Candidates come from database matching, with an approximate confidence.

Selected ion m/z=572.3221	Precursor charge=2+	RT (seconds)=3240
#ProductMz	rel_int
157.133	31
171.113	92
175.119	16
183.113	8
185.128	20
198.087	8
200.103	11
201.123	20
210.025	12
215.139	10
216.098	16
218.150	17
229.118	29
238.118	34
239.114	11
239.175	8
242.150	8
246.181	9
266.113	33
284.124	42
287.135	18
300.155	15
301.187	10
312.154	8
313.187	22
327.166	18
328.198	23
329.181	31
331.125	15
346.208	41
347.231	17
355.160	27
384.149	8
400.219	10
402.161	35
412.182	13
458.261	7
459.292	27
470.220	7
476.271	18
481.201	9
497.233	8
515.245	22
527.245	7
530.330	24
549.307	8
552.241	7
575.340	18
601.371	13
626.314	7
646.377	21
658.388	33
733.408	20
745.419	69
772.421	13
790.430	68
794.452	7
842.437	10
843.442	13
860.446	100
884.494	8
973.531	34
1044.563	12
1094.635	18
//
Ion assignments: 218.150 is y(2) +AK; 346.208 is y(3) +Q; 459.292 is y(4) +I; 530.330 is y(5) +A; 601.371 is y(6) +A; 301.187 is y(6)^2; 658.388 is y(7) +G; 745.419 is y(8) +S; 860.446 is y(9) +D; 973.531 is y(10) +I; 1044.563 is y(11) +A; 171.113 is b(2) +VA; 201.123 is y(2)-NH3; 328.198 is y(3)-H2O; 329.181 is y(3)-NH3; 842.437 is y(9)-H2O; 198.087 is internal-SGA-H2O; 200.103 is internal-GAA; 216.098 is internal-SGA; 287.135 is internal-SGAA; 300.155 is internal-AID; 313.187 is internal-AIQ; 331.125 is internal-DSGA
Proposed peptides:
- VAIDSGAAIQAK [very strong, 99%]
Calculated mass: 1142.6295 Da
Mass error: +0.1 ppm
Bond coverage: 10 of 11
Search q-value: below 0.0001
Source protein: DNA-directed RNA polymerase subunit beta (rpoB, Q5LMQ5)
Precursor neutral mass: 1142.630 Da
Stretches of unproven order: A11-K12

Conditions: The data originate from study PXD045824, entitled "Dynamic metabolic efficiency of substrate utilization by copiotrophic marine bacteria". The study covers Alteromonas macleodii and Ruegeria pomeroyi DSS-3. Sample details: strain: DSS-3; material: cells; medium: glucose + acetate. Protease: trypsin. Measured on Orbitrap Fusion.